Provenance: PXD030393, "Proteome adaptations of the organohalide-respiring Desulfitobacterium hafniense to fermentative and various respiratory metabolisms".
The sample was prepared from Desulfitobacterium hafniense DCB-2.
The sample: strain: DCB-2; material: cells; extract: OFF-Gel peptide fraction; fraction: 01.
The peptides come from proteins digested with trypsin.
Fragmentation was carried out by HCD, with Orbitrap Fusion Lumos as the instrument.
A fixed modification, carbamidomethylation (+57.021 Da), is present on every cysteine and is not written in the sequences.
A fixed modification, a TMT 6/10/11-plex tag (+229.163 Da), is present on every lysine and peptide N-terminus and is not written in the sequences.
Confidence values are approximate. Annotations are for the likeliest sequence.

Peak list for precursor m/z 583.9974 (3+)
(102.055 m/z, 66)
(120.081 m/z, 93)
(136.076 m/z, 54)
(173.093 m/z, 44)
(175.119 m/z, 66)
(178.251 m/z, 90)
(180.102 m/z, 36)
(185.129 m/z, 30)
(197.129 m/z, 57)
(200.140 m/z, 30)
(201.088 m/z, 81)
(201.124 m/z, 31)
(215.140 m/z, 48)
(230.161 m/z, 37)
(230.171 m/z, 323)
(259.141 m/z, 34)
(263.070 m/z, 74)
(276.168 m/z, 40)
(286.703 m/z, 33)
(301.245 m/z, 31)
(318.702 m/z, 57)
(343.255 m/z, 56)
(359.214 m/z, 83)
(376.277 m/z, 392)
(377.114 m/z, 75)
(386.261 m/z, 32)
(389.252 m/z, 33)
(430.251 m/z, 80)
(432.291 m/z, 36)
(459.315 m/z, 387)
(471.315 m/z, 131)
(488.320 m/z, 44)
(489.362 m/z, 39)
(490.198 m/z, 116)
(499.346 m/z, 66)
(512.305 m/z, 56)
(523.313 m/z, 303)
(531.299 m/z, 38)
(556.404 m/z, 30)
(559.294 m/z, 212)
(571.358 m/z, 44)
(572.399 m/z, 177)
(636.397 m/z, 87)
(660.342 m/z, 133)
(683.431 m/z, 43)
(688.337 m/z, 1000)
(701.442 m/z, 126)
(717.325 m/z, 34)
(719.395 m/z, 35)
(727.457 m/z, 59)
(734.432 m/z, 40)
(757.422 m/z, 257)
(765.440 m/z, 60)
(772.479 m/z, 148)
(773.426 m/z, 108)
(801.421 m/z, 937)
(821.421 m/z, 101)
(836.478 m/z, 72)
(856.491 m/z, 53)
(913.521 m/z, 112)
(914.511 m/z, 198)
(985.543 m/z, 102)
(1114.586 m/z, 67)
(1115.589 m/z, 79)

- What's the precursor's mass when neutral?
  Evaluating 3 × (m/z − 1.00728) gives 1748.970 Da.

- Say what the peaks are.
  102.055	E immonium
173.093	internal AE-28
185.129	internal IA
201.088	internal AE
230.171	intact tag
286.703	y3-64^2
318.702	y3^2
359.214	b1
376.277	y1
430.251	b2
459.315	y2-64
523.313	y2
531.299	a3
559.294	b3
572.399	y3-64
636.397	y3
660.342	a4
688.337	b4
701.442	y4-64
765.440	y4
772.479	y5-64
773.426	a5
801.421	b5
836.478	y5
914.511	b6
985.543	b7
1114.586	b8
1115.589	b8 13C

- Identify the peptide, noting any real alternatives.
  EAEELIAQ(+0.98)IM(+15.99)K (confidence 99%)

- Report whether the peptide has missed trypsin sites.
  There are none.

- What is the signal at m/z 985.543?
  m/z 985.543 is b7: the first 7 residues (EAEELIA), charge 1+.

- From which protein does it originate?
  LUD domain-containing protein (Dhaf_3084, B8G046), residues 30 to 40.

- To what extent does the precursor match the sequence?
  The m/z calculates to 583.9951, so the error is +3.9 ppm.